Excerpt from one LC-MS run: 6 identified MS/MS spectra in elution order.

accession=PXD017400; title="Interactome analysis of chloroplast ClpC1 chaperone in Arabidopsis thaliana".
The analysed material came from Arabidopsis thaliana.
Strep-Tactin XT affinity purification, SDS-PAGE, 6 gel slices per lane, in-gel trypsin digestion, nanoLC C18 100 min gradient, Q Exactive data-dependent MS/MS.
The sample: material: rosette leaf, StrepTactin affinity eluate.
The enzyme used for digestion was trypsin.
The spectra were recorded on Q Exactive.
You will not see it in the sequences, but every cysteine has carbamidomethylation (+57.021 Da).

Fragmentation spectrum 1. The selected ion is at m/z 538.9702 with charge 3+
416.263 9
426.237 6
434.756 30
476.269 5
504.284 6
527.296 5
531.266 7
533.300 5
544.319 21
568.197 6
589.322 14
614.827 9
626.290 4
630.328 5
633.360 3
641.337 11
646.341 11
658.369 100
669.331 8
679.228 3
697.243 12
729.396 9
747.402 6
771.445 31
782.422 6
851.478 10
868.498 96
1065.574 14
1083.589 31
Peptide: VVVAYGGTPINQQLR
Match confidence: high
Also possible: none in contention
Precursor mass error: -0.1 ppm | Measured neutral mass: 1613.889 Da | Order taken from the database: V1-Y5, G6-T8, I10-N11, Q13-R15
Assignments:
416.263 9 y3
426.237 6 y7-NH3(2+)
434.756 30 y7(2+)
476.269 5 y8-H2O(2+)
504.284 6 ?
527.296 5 y4-NH3
531.266 7 ?
533.300 5 ?
544.319 21 y4
568.197 6 ?
589.322 14 ?
614.827 9 y11-H2O(2+)
626.290 4 ?
630.328 5 ?
633.360 3 ?
641.337 11 y5-NH3
646.341 11 ?
658.369 100 ?
669.331 8 ?
679.228 3 ?
697.243 12 ?
729.396 9 b8-H2O
747.402 6 b8
771.445 31 y6
782.422 6 ?
851.478 10 y7-NH3
868.498 96 y7
1065.574 14 y10-H2O
1083.589 31 y10

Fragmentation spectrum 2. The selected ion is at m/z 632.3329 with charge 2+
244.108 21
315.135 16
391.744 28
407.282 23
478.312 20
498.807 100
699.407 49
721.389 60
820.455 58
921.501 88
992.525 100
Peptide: GDVATVNEAFLK
Match confidence: high
Also possible: none in contention
Precursor mass error: +0.5 ppm | Measured neutral mass: 1262.651 Da | Order taken from the database: G1-V3, N7-K12
Assignments:
244.108 21 ?
315.135 16 ?
391.744 28 ?
407.282 23 ?
478.312 20 ?
498.807 100 ?
699.407 49 ?
721.389 60 y6
820.455 58 y7
921.501 88 y8
992.525 100 y9

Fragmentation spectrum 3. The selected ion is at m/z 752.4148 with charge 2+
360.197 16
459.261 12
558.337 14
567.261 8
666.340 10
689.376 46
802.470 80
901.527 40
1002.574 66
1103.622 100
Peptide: ASELTTVLMVVGAGR
Match confidence: very high
Also possible: none in contention
Precursor mass error: +1.6 ppm | Measured neutral mass: 1502.815 Da | Order taken from the database: A1-L4, V7-L8, G12-R15
Assignments:
360.197 16 y4
459.261 12 y5
558.337 14 y6
567.261 8 ?
666.340 10 ?
689.376 46 y7
802.470 80 ?
901.527 40 y9
1002.574 66 y10
1103.622 100 y11

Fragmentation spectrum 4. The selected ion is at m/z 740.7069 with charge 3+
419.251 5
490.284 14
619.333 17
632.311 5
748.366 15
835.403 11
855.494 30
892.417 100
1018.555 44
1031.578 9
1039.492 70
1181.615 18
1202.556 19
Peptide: SELAKALAAYYFGSEEAMIR
Match confidence: high
Also possible: none in contention
Precursor mass error: +2.5 ppm | Measured neutral mass: 2219.099 Da | Order taken from the database: S1-A9, M18-R20
Assignments:
419.251 5 y3
490.284 14 y4
619.333 17 y5
632.311 5 ?
748.366 15 y6
835.403 11 y7
855.494 30 b9
892.417 100 y8
1018.555 44 b10
1031.578 9 ?
1039.492 70 y9
1181.615 18 b11
1202.556 19 y10

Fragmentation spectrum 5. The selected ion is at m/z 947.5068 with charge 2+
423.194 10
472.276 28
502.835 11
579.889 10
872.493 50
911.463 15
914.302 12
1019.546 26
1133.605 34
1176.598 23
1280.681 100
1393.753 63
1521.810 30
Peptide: TSALQLFNFPEAISISR
Match confidence: high
Also possible: none in contention
Precursor mass error: -0.3 ppm | Measured neutral mass: 1892.999 Da | Order taken from the database: T1-L4, P10-R17
Assignments:
423.194 10 ?
472.276 28 ?
502.835 11 ?
579.889 10 ?
872.493 50 y8
911.463 15 ?
914.302 12 ?
1019.546 26 y9
1133.605 34 y10
1176.598 23 ?
1280.681 100 y11
1393.753 63 y12
1521.810 30 y13

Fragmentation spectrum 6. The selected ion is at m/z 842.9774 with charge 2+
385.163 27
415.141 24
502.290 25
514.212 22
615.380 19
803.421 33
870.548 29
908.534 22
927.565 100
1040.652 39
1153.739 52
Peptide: ESESVLLGAAILGAVAGK
Match confidence: high
Also possible: none in contention
Precursor mass error: -0.3 ppm | Measured neutral mass: 1683.940 Da | Order taken from the database: E1-V5, A9-I11, G13-K18
Assignments:
385.163 27 ?
415.141 24 b4-H2O
502.290 25 y6
514.212 22 b5-H2O
615.380 19 y7
803.421 33 ?
870.548 29 y10
908.534 22 ?
927.565 100 y11
1040.652 39 y12
1153.739 52 y13